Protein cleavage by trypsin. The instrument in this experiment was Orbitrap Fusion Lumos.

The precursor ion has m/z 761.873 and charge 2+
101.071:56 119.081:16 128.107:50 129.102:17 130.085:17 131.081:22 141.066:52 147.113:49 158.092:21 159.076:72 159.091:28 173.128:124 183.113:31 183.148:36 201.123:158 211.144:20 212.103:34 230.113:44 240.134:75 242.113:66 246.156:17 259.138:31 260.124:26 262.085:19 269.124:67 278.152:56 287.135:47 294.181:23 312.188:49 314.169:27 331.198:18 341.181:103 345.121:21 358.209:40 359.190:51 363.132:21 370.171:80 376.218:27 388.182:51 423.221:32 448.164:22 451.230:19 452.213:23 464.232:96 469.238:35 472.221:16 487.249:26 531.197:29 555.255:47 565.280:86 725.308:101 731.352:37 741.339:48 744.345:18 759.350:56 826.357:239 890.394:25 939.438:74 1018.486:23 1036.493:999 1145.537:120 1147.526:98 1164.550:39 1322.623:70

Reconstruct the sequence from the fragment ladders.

The neutral mass of the precursor (m/z 761.873, 2+) is 1521.731 Da.

y ions read from the C-terminal end; the starting point is water plus a proton (19.018):
y1 147.113: +128.095 = K
y2 278.152: +131.039 = M
y3 464.232: +186.080 = W
y4 565.280: +101.048 = T
y5 725.308: +160.028 = C(+57.02)
y6 826.357: +101.049 = T
y7 939.438: +113.081 = L/I
y8 1036.493: +97.055 = P
y9 1164.550: +128.057 = Q
y11 1322.623: +158.073 = maybe A + S, or G + T; order not shown
From the end of the y ladder to the whole peptide (MH+): 200.12 = maybe L/I + S, or T + V; order not shown

b series read N-terminus first; origin at a proton (1.007):
b2 201.123: +200.116 = maybe L/I + S, or T + V; order not shown
b4 359.190: +158.067 = maybe A + S, or G + T; order not shown
b5 487.249: +128.059 = Q

From these steps alone: <gap 200.116><gap 158.067>QPLTC[+57.0215]TWMK. Mass does not tell L from I, so L stands for either.

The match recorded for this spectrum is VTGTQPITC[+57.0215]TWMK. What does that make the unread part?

The gap of 200.116 is VT, calculated 200.116.
The gap of 158.067 is GT, calculated 158.069.
Whole peptide: calculated 1521.732 Da, measured 1521.731.

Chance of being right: 0.99
Annotated peaks: imm Q at 101.071; y1-H2O+ at 129.102; y1-NH3+ at 130.085; int. TG-CO at 131.081; int. TG-H2O at 141.066; y1+ at 147.113; int. TG at 159.076; imm W at 159.091; a2+ at 173.128; b2-H2O+ at 183.113; int. PI-CO at 183.148; b2+ at 201.123; int. PI at 211.144; int. TQ-H2O at 212.103; int. TQ at 230.113; b3-H2O+ at 240.134; int. TGT-H2O at 242.113; int. TGT at 260.124; int. TC[+57.0215] at 262.085; int. GTQ-H2O at 269.124; y2+ at 278.152; int. GTQ at 287.135; a4+ at 331.198; b4-H2O+ at 341.181; int. TC[+57.0215]T-H2O at 345.121; b4+ at 359.190; int. TC[+57.0215]T at 363.132; int. TGTQ at 388.182; int. C[+57.0215]TW at 448.164; y3+ at 464.232; b5-H2O+ at 469.238; int. PITC[+57.0215] at 472.221; b5+ at 487.249; y4+ at 565.280; y5+ at 725.308; int. PITC[+57.0215]TW at 759.350; y6+ at 826.357; y7+ at 939.438; y8-H2O+ at 1018.486; y8+ at 1036.493; y9-NH3+ at 1147.526; y9+ at 1164.550; y11+ at 1322.623